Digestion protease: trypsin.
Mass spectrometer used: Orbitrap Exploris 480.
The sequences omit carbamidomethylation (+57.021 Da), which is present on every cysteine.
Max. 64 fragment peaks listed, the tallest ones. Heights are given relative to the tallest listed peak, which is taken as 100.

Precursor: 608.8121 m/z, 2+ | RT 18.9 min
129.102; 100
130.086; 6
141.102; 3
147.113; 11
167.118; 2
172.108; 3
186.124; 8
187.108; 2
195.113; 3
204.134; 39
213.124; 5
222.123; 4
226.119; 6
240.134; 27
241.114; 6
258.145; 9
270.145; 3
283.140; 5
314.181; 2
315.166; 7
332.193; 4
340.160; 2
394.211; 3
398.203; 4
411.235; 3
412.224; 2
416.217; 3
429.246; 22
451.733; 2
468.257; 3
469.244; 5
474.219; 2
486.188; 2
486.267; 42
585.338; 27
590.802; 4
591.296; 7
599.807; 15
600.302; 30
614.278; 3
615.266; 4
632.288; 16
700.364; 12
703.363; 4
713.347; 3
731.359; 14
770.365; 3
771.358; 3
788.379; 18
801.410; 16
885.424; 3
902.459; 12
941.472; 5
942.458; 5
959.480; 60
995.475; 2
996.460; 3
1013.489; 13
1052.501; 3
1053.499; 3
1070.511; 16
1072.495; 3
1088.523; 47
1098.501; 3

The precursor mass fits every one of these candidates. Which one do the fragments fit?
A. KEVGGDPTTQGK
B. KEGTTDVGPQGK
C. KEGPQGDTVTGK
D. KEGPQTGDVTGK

KEGTTDVGPQGK, labeled B.

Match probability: 0.99
Peak identities:
| m/z | ion |
|---|---|
| 147.113 | y1 |
| 204.134 | y2 |
| 332.193 | y3 |
| 429.246 | y4 |
| 486.267 | y5 |
| 585.338 | y6 |
| 700.364 | y7 |
| 801.410 | y8 |
| 902.459 | y9 |
| 451.733 | y9++ |
| 959.480 | y10 |
| 1088.523 | y11 |
| 258.145 | b2 |
| 315.166 | b3 |
| 416.217 | b4 |
| 632.288 | b6 |
| 731.359 | b7 |
| 788.379 | b8 |
| 885.424 | b9 |
| 1013.489 | b10 |
| 1070.511 | b11 |
| 129.102 | y1-H2O |
| 130.086 | y1-NH3 |
| 186.124 | y2-H2O |
| 187.108 | y2-NH3 |
| 314.181 | y3-H2O |
| 411.235 | y4-H2O |
| 412.224 | y4-NH3 |
| 469.244 | y5-NH3 |
| 941.472 | y10-H2O |
| 942.458 | y10-NH3 |
| 240.134 | b2-H2O |
| 398.203 | b4-H2O |
| 614.278 | b6-H2O |
| 615.266 | b6-NH3 |
| 713.347 | b7-H2O |
| 770.365 | b8-H2O |
| 771.358 | b8-NH3 |
| 995.475 | b10-H2O |
| 996.460 | b10-NH3 |
| 1052.501 | b11-H2O |
| 703.363 | a7 |
| 599.807 | precursor-H2O++ |
| 600.302 | precursor-NH3++ |
| 226.119 | int(PQ) |
| 283.140 | int(GPQ) |
| 340.160 | int(GPQG) |
| 1053.499 | b11-H2O isotope |